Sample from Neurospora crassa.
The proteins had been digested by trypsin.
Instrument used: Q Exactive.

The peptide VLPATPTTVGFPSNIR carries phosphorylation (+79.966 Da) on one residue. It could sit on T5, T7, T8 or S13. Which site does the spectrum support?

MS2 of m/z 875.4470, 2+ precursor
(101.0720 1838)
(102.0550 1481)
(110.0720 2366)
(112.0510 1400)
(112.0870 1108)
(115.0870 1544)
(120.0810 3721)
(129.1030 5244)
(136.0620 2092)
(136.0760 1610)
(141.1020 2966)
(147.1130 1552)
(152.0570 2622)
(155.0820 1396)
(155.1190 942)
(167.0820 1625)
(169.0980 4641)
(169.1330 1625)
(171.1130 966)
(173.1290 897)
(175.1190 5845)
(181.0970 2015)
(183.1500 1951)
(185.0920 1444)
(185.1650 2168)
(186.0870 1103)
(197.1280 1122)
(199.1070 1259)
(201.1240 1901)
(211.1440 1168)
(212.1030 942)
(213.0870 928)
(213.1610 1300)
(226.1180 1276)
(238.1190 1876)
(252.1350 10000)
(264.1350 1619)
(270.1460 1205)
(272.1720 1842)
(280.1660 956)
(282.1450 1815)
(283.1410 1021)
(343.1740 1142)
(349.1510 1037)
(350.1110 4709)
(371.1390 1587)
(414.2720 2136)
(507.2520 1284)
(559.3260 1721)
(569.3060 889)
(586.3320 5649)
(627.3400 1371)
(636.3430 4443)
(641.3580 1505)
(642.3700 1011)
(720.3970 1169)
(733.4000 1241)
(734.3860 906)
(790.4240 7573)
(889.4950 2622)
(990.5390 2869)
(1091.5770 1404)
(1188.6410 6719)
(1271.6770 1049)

What is seen for y10 at 1091.5770 and y11 at 1188.6410 fits T5 and does not fit T7. On the basis of y9 at 990.5390, y10 at 1091.5770 and y11 at 1188.6410, the site that fits is T5, not T8. With the modification on T5 there is a fit to y5 at 586.3320, y7 at 790.4240 and y11 at 1188.6410; with it on S13 there is not. The location is T5: VLPAT(ph)PTTVGFPSNIR.

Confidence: 99%
Annotation:
112.0870	imm R-NH3
120.0810	imm F
175.1190	y1
185.1650	a2
213.1610	b2
350.1110	internal PAT(ph)
569.3060	y5-NH3
586.3320	y5
636.3430	y12-H3PO4 2+
720.3970	y14-H3PO4 2+
733.4000	y6
790.4240	y7
889.4950	y8
990.5390	y9
1091.5770	y10
1188.6410	y11
1271.6770	y12-H3PO4